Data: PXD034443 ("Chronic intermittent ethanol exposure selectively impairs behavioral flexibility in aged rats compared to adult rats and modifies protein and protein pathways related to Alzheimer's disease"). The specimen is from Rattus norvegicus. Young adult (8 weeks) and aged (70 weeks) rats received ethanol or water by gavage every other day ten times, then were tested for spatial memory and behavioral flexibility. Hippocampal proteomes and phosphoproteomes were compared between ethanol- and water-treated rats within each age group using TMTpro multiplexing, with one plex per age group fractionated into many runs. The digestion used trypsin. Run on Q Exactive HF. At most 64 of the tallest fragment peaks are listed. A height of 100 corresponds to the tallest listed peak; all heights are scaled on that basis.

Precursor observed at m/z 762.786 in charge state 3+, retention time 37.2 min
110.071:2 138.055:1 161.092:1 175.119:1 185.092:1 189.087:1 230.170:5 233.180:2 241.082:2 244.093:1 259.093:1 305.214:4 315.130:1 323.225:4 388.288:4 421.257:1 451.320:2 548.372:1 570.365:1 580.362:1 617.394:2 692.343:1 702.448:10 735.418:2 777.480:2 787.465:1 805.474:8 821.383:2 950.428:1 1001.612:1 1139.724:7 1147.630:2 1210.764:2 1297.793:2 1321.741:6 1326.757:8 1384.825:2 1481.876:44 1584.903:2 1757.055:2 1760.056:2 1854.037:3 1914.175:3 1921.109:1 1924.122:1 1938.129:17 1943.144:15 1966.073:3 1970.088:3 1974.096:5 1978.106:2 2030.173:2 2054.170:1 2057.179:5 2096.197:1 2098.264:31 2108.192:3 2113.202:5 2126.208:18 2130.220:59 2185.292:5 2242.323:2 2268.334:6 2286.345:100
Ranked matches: {"TSPSK(+304.21)PSSAPALRPGPK(+304.21)": 0.99}
Modified residues: a TMTpro tag on K5 and a TMTpro tag on K17
Explained intensity: 53%
Backbone bonds with an ion: 11 of 16
Source protein: Microtubule-associated protein 4 (Map4, Q5M7W5)
Taxon: Rattus norvegicus
Residues whose order the peaks leave open: P3-S4, P10-R13, P14-G15
Labelled peaks: 161.09: a2, 189.09: b2, 305.21: intact tag, 451.32: y1, 548.37: y2, 570.37: y8^2, 617.39: int PSK(+304.21), 702.45: y4, 777.48: a5, 787.47: b5-H2O, 805.47: b5, 1139.72: y8, 1147.63: b9, 1210.76: y9, 1297.79: y10, 1384.83: y11, 1481.88: y12, 1584.90: b13, 1914.18: y13, 2098.26: y15, 2185.29: y16, 2286.35: precursor